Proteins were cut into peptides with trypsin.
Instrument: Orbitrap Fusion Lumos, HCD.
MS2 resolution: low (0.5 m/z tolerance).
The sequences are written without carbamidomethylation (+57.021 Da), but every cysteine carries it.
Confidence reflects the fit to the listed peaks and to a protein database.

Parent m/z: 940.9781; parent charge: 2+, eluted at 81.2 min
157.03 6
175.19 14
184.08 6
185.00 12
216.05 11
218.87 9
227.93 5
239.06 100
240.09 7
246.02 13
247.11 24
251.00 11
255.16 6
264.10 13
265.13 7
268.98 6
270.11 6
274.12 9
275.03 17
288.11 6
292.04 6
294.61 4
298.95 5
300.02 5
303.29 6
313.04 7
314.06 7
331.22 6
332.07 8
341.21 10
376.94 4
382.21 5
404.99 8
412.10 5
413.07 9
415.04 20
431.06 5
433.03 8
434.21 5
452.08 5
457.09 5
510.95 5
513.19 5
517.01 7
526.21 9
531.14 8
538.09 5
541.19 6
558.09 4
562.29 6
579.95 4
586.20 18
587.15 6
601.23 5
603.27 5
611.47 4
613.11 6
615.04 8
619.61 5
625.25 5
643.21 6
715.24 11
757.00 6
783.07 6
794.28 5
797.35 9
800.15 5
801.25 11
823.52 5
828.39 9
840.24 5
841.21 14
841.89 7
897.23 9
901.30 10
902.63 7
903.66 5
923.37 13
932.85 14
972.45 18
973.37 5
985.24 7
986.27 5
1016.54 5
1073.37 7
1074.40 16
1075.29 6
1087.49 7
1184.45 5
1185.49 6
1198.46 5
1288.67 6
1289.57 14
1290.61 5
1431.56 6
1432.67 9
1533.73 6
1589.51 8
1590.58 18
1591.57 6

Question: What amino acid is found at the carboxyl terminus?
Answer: Arginine, written R.

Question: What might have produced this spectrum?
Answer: {"QYGTESQTASIEALVQR": "firm, 99%"}

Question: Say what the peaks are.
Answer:
mz,ion
175.19,y1
586.20,y5
715.24,y6
828.39,y7
1087.49,y10
1431.56,y13
292.04,b2
794.28,b7
157.03,y1-H2O
1198.46,y11-NH3
274.12,b2-H2O
275.03,b2-NH3
332.07,b3-NH3
433.03,b4-NH3
562.29,b5-NH3
264.10,a2
587.15,y5 13C

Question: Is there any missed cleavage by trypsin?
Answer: None were missed.

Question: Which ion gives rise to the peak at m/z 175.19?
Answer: m/z 175.19 is y1: the last residue (R), charge 1+.

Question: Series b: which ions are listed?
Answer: b2 and b7.

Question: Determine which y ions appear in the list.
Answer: y1, y5, y6, y7, y10 and y13.